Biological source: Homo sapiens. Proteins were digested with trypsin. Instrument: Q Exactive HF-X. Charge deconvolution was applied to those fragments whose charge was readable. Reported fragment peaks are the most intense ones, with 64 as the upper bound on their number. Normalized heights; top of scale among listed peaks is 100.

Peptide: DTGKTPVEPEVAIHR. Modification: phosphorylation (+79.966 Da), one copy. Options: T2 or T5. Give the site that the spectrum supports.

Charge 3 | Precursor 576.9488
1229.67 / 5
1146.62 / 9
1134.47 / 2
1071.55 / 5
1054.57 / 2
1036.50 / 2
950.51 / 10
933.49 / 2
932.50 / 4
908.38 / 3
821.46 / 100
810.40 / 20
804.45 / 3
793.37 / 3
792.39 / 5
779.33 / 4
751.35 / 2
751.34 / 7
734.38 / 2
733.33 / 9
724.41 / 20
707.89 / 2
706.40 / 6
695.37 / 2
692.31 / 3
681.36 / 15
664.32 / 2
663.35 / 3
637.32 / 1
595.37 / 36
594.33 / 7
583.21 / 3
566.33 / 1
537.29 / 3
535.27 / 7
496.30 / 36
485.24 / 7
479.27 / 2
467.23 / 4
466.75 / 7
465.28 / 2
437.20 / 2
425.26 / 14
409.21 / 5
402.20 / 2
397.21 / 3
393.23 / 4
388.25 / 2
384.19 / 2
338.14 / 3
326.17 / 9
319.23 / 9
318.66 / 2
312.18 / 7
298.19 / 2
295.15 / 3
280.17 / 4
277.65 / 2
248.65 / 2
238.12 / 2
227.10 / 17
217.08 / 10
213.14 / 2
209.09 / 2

The modification must be on T5, not on T2, to fit b2 at 217.08, b4 at 402.20 and y11^2+ at 664.32. DTGKT(ph)PVEPEVAIHR, with T5 as the site.

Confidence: 99%
Annotated peaks:
312.18  y2
425.26  y3
213.14  y3^2+
496.30  y4
248.65  y4^2+
595.37  y5
298.19  y5^2+
724.41  y6
821.46  y7
950.51  y8
1146.62  y10
664.32  y11^2+
217.08  b2
402.20  b4
583.21  b5
779.33  b7
908.38  b8
1134.47  b10
295.15  y2-NH3
479.27  y4-NH3
706.40  y6-H2O
804.45  y7-NH3
932.50  y8-H2O
933.49  y8-NH3
466.75  y8-H2O^2+
1229.67  y11-H3PO4
707.89  y13-H3PO4^2+
384.19  b4-H2O
485.24  b5-H3PO4
681.36  b7-H3PO4
810.40  b8-H3PO4
1036.50  b10-H3PO4
751.34  a7
209.09  int. EP-H2O
227.10  int. EP
326.17  int. PVE
397.21  int. PEVA